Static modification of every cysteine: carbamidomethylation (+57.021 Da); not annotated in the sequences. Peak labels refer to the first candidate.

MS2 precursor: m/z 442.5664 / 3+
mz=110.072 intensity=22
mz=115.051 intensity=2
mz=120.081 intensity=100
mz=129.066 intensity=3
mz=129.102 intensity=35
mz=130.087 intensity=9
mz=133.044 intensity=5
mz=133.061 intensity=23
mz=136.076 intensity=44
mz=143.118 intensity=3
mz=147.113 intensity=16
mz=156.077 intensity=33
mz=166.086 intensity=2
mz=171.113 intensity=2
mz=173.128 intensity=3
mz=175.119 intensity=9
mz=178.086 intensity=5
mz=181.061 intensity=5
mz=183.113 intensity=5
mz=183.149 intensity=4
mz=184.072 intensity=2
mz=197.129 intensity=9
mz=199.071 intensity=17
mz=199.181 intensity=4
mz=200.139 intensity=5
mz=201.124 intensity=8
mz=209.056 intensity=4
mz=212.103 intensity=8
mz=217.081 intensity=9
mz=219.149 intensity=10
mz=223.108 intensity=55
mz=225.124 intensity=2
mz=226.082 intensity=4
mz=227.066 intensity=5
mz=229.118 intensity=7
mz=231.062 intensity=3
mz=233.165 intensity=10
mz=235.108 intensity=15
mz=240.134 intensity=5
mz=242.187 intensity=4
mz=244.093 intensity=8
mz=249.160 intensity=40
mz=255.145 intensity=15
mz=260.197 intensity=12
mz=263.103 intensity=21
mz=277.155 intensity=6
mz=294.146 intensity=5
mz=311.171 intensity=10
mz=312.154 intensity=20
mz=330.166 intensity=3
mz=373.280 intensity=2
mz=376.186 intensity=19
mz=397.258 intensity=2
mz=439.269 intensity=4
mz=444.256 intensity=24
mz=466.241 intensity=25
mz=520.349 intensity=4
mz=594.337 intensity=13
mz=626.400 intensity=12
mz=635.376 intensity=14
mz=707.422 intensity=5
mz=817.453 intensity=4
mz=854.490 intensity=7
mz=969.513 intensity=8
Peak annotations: y1 +H 156.077, y2 +V 255.145, y4 +PN 466.241, y5 +K 594.337, y6 +L 707.422, y7 +F 854.490, y8 +D 969.513, b2 +DQ 244.093, b2-H2O 226.082, b2-NH3 227.066, internal PNV 311.171, internal LDF 376.186, internal KPNV 439.269, imm. H 110.072, imm. F 120.081
ID: DQLDFLKPNVH - 0.99
Mods: none; Elemental formula: C60H92N16O18; Monoisotopic mass: 1324.6776 Da; Bond coverage: 8 of 10; Neutral mass: 1324.677 Da; Order not fixed by the main ion series: D1-Q2, P8-N9

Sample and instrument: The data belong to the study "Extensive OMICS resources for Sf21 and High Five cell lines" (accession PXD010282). Organisms in this study: Spodoptera frugiperda and Trichoplusia ni. Conditions of this sample: strain: Sf21; material: cells; extract: tryptic peptides, high pH reversed-phase prefractionated; method: MaxQuant Andromeda peak list, HCD FTMS. Proteins were proteolysed with trypsin. Fragment m/z values are singly charged equivalents where a charge could be assigned, and as recorded otherwise.